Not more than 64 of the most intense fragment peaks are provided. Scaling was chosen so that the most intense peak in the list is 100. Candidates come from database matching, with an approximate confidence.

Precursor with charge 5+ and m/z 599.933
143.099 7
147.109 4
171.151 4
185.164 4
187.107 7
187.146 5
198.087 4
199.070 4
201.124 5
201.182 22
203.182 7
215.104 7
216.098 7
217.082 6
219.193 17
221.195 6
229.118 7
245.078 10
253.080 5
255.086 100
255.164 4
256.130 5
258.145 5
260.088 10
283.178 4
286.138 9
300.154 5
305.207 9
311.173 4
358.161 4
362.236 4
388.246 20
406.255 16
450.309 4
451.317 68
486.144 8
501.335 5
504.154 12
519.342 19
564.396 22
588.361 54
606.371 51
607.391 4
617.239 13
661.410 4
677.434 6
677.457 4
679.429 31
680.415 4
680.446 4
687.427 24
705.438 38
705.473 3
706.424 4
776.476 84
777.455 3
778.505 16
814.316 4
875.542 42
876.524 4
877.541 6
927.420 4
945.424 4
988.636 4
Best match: [iTRAQ8plex]-TLSVAVTNDNGDITTIAQVVDLK[iTRAQ8plex]
Confidence: good, 90%
Could also be: -
Theoretical neutral mass: 2994.6699 Da; Bond coverage: 10 of 22; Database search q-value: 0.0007; Neutral mass: 2994.629 Da
Peaks accounted for:
143.099 7 unassigned
147.109 4 unassigned
171.151 4 unassigned
185.164 4 unassigned
187.107 7 int. SV
187.146 5 unassigned
198.087 4 int. TN-H2O
199.070 4 unassigned
201.124 5 unassigned
201.182 22 unassigned
203.182 7 unassigned
215.104 7 unassigned
216.098 7 int. TN
217.082 6 unassigned
219.193 17 unassigned
221.195 6 unassigned
229.118 7 int. DI
245.078 10 unassigned
253.080 5 unassigned
255.086 100 unassigned
255.164 4 unassigned
256.130 5 unassigned
258.145 5 int. SVA
260.088 10 unassigned
283.178 4 unassigned
286.138 9 int. GDI
300.154 5 unassigned
305.207 9 unassigned
311.173 4 unassigned
358.161 4 unassigned
362.236 4 unassigned
388.246 20 unassigned
406.255 16 b1
450.309 4 unassigned
451.317 68 y1
486.144 8 unassigned
501.335 5 b2-H2O
504.154 12 unassigned
519.342 19 b2
564.396 22 y2
588.361 54 b3-H2O
606.371 51 b3
607.391 4 unassigned
617.239 13 unassigned
661.410 4 y3-H2O
677.434 6 unassigned
677.457 4 unassigned
679.429 31 y3
680.415 4 unassigned
680.446 4 unassigned
687.427 24 b4-H2O
705.438 38 b4
705.473 3 unassigned
706.424 4 unassigned
776.476 84 b5
777.455 3 unassigned
778.505 16 y4
814.316 4 unassigned
875.542 42 b6
876.524 4 unassigned
877.541 6 unassigned
927.420 4 unassigned
945.424 4 unassigned
988.636 4 unassigned

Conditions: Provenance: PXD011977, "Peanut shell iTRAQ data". The sample analysed here came from Arachis hypogaea. Recorded for this sample: run type: fraction series; material: shell; extract: high-pH reversed-phase peptide fraction; itraq channels: mixed treatment conditions. The proteins were cleaved with trypsin. These spectra were measured on TripleTOF 5600.